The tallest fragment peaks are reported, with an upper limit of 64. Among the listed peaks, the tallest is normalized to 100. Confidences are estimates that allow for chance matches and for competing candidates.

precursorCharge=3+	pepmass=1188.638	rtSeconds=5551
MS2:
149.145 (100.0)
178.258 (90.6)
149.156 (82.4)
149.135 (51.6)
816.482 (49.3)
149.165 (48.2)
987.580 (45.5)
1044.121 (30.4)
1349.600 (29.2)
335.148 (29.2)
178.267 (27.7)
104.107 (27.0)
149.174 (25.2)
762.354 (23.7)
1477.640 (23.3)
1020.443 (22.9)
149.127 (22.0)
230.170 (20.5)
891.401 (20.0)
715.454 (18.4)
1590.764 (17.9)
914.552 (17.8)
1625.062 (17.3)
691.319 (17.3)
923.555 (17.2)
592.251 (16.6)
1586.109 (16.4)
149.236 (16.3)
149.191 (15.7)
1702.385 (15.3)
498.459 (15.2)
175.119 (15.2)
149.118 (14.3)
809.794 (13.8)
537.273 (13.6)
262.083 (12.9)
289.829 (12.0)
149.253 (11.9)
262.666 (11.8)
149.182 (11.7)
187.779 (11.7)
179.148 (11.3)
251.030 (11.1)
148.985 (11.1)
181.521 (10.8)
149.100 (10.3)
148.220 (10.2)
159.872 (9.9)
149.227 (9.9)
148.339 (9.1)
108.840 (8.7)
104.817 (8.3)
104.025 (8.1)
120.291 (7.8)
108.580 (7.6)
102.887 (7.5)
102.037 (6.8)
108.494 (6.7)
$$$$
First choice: [+304.2071]-K[+304.2071]K[+304.2071]MESDLTQLQTEVEEAVQEC[+57.0215]R (prob. 99%)
Modifications: a TMTpro tag on the N-terminus, a TMTpro tag on K1, a TMTpro tag on K2 and carbamidomethylation on C21
Explained intensity: 28%
Backbone bonds with an ion: 13 of 21
Protein: Myosin-6 (Myh6, Q02566)
Peak annotations:
y1 175.119
y2 335.148
y4 592.251
y5 691.319
b4(2+) 715.454
y6 762.354
b6(2+) 816.482
y7 891.401
b8-H2O(2+) 914.552
b8(2+) 923.555
b9(2+) 987.580
y8 1020.443
b10(2+) 1044.121
y11 1349.600

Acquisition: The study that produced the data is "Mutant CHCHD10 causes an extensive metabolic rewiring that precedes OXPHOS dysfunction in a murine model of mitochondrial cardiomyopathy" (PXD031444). Organism of origin: Mus musculus. Experimental condition: material: heart. The protease used was trypsin. Instrument used: Orbitrap Fusion Lumos. Fragmentation used: HCD.